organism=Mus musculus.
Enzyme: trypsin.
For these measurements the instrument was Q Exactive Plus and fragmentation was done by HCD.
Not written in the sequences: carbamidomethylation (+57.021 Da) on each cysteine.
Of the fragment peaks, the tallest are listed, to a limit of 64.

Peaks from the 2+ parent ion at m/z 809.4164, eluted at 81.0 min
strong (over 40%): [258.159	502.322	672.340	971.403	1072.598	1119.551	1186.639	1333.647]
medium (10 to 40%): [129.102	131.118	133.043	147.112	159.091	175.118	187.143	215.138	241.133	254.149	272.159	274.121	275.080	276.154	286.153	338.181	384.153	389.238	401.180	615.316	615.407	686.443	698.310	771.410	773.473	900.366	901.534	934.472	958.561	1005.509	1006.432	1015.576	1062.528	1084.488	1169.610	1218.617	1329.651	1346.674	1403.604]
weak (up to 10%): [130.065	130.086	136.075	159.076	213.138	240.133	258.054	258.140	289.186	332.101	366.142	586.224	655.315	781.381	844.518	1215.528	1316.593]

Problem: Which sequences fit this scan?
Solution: ASICNGGGGASALLIEK
Estimated probability: 0.99

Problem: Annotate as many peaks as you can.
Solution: 129.102: y1-H2O | 130.086: y1-NH3 | 133.043: Imm-C(cam) | 147.112: y1 | 159.076: b2 | 254.149: b3-H2O | 272.159: b3 | 276.154: y2 | 332.101: CNG internal | 389.238: y3 | 502.322: y4 | 586.224: b6-NH3 | 615.407: y5 | 686.443: y6 | 773.473: y7 | 844.518: y8 | 901.534: y9 | 958.561: y10 | 1015.576: y11 | 1072.598: y12 | 1169.610: y13-NH3 | 1186.639: y13 | 1329.651: y14-NH3 | 1346.674: y14

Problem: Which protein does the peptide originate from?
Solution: Acetyl-CoA acetyltransferase, mitochondrial (Acat1, Q8QZT1), residues 407 to 423.